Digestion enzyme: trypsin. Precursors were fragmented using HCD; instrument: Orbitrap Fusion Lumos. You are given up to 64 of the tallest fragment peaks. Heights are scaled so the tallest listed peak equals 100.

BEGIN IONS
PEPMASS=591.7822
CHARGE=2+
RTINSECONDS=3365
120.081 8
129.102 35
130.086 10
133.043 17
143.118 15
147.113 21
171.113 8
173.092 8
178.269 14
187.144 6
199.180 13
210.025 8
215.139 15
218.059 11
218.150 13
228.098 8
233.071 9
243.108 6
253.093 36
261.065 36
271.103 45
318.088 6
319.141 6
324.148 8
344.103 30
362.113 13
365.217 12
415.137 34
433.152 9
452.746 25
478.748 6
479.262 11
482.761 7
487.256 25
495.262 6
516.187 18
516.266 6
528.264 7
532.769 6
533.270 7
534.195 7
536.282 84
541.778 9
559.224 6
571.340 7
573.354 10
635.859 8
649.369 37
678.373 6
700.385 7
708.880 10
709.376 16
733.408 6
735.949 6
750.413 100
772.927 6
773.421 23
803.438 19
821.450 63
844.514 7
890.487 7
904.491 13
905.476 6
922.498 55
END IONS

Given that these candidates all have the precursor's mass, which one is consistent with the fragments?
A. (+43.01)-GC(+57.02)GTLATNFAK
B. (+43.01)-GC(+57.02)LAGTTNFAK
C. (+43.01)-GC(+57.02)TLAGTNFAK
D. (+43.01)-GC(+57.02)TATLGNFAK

Candidate D: (+43.01)-GC(+57.02)TATLGNFAK. Ion types: b and y; matched: 8 for A, 7 for B, 9 for C and 13 for D.

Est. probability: 0.90
Explained peaks: {"120.08": "Imm-F", "129.10": "y1-H2O", "130.09": "y1-NH3", "133.04": "Imm-C(cam)", "143.12": "int LG-CO", "147.11": "y1", "171.11": "int LG", "173.09": "int TA", "187.14": "int TL-CO", "215.14": "int TL", "218.15": "y2", "233.07": "a2", "261.07": "b2", "319.14": "int GNF", "344.10": "b3-H2O", "362.11": "b3", "365.22": "y3", "415.14": "b4-H2O", "433.15": "b4", "452.75": "y9-H2O 2+", "479.26": "y4", "516.19": "b5-H2O", "532.77": "y10-H2O 2+", "533.27": "y10-H2O 2+ M+1", "534.20": "b5", "536.28": "y5", "649.37": "y6", "750.41": "y7", "803.44": "y8-H2O", "821.45": "y8", "904.49": "y9-H2O", "905.48": "y9-NH3", "922.50": "y9"}